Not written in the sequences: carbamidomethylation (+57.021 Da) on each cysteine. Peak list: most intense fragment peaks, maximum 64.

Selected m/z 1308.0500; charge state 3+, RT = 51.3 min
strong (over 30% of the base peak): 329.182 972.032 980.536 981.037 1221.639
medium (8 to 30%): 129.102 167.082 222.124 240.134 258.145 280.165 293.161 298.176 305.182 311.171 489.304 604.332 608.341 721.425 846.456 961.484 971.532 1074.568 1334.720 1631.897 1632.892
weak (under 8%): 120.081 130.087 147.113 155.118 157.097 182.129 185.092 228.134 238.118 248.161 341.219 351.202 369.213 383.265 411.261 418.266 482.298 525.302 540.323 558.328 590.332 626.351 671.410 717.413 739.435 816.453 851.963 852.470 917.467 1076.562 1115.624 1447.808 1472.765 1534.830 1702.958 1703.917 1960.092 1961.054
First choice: (+42.01)-M(+15.99)FIGDGAKLVRDAFALAKEKAPSIIFIDELDAIGTK - good, 90%
Molecular formula: C179H289N43O53S
Share of listed intensity explained: 83%
Backbone bonds with an ion: 17 of 35
Source protein: 26S proteasome regulatory subunit 6A (PSMC3, P17980)
Residues: 259-294
Species: Homo sapiens
Residues the ladder does not order: M1-K18, E19-K20
Identified fragments: 120.081 (F immonium); 129.102 (y1-H2O); 130.087 (y1-NH3); 147.113 (y1); 157.097 (int PS-CO); 167.082 (int PS-H2O); 185.092 (int PS); 240.134 (int KE-H2O); 248.161 (y2); 258.145 (int KE); 280.165 (int PSI-H2O); 298.176 (int PSI); 305.182 (y3); 311.171 (int AKE-H2O); 329.182 (int AKE); 369.213 (int APSI); 411.261 (int PSII); 418.266 (y4); 489.304 (y5); 558.328 (int PSIIF); 604.332 (y6); 671.410 (int PSIIFI); 717.413 (y7); 816.453 (y15(2+)); 846.456 (y8); 851.963 (y16(2+)); 852.470 (y16(2+) isotope); 961.484 (y9); 971.532 (y18-H2O(2+)); 972.032 (y18-NH3(2+)); 980.536 (y18(2+)); 981.037 (y18(2+) isotope); 1074.568 (y10); 1221.639 (y11); 1334.720 (y12); 1447.808 (y13); 1534.830 (y14); 1631.897 (y15); 1632.892 (y15 isotope)

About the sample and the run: Source organism: Homo sapiens. These are HCD spectra.